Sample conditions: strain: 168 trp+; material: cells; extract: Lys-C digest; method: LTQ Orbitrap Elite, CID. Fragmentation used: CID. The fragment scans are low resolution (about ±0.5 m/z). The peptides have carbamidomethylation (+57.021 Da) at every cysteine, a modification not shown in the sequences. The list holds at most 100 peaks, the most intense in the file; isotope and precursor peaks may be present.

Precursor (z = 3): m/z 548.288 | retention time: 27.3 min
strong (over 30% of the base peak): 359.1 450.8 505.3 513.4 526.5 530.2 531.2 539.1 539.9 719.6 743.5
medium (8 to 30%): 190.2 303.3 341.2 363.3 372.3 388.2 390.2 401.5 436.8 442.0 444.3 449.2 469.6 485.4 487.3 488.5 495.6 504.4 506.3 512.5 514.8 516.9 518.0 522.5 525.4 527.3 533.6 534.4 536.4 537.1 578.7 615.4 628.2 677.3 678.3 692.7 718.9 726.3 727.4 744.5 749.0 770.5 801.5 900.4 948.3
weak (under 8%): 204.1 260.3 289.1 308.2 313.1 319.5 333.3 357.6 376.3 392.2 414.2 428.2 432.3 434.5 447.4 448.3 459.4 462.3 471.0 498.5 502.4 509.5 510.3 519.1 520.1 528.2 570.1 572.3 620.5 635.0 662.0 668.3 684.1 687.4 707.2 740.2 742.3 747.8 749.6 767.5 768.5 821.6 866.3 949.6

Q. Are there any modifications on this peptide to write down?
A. No, none.

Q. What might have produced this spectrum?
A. RQEASDNVQQVQIK - 99%

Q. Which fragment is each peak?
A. y2 260.3, y6^2 372.3, y3 388.2, b7^2 401.5, b3 414.2, b8^2 450.8, b4 485.4, y4 487.3, b9^2 514.8, y9^2 536.4, b5 572.3, b10^2 578.7, y5 or y11^2 615.4, b11^2 628.2, b6 687.4, b12^2 692.7, y6 743.5, y6 13C 744.5, b13^2 749.0, b7 801.5, b8 900.4

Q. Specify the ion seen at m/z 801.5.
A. The peak at m/z 801.5 is assigned to b7, which represents the first 7 residues (RQEASDN), charge 1+.

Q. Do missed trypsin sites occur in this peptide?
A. missed=1; after R1.

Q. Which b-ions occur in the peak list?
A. b3, b4, b5, b6, b7, b8, b9, b10, b11, b12 and b13.